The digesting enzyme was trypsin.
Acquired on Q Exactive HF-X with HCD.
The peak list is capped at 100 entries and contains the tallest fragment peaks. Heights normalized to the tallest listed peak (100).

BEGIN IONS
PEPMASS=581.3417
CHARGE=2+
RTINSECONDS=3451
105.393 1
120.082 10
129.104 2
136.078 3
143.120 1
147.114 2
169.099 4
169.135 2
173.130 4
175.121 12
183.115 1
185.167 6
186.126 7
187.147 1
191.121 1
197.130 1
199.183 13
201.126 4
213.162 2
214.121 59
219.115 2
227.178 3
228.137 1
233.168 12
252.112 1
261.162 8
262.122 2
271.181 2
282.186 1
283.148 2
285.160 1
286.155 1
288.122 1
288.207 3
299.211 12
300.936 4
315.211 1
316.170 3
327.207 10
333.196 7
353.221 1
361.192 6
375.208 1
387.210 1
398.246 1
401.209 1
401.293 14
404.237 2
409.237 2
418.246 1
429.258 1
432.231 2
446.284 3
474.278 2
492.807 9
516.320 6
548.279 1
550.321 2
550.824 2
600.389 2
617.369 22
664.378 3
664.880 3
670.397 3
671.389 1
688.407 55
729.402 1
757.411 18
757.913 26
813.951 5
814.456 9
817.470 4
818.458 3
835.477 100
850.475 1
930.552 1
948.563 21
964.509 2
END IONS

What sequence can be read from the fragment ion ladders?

The neutral mass of the precursor (m/z 581.3417, 2+) is 1160.669 Da.

y ions: C-terminus first, starting mass water plus a proton (19.018):
y1 175.121: +156.103 = R
y2 288.207: +113.086 = L/I
y3 401.293: +113.086 = L/I
y4 516.320: +115.027 = D
y5 617.369: +101.049 = T
y6 688.407: +71.038 = A
y7 835.477: +147.070 = F
y8 948.563: +113.086 = L/I
Last y -> MH+ (whole peptide): 213.11 = tentatively G + R, or N + V, order unknown

b series, N-terminal residue first, counted from a proton (1.007):
b ion 214.121: +213.114 = tentatively G + R, or N + V, order unknown
b ion 327.207: +113.086 = L/I
b ion 474.278: +147.071 = F

So far the sequence reads [gap 213.114]LFATDLLR, with masses in place of the unread parts. Read L as L or I.

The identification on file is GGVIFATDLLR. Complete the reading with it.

Gap 213.114 -> GGV (213.111)
Whole peptide: calculated 1160.655 Da, measured 1160.669.

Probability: 0.99
Fragment matches: 835.477 -> y7+ | 214.121 -> b3+ | 688.407 -> y6+ | 617.369 -> y5+ | 948.563 -> y8+ | 401.293 -> y3+ | 199.183 -> int LL-CO | 175.121 -> y1+ | 299.211 -> a4+ | 233.168 -> int IF-CO | 327.207 -> b4+ | 120.082 -> Imm-F | 261.162 -> int IF | 186.126 -> a3+ | 516.320 -> y4+ | 185.167 -> int VI-CO | 817.470 -> y7-H2O+ | 227.178 -> int LL | 670.397 -> y6-H2O+ | 288.207 -> y2+ | 446.284 -> a5+ | 818.458 -> y7-NH3+ | 213.162 -> int VI | 271.181 -> y2-NH3+ | 219.115 -> int FA | 474.278 -> b5+ | 409.237 -> y7-H2O++ | 401.209 -> int ATDL | 930.552 -> y8-H2O+ | 191.121 -> int FA-CO | 288.122 -> int ATD | 418.246 -> y7++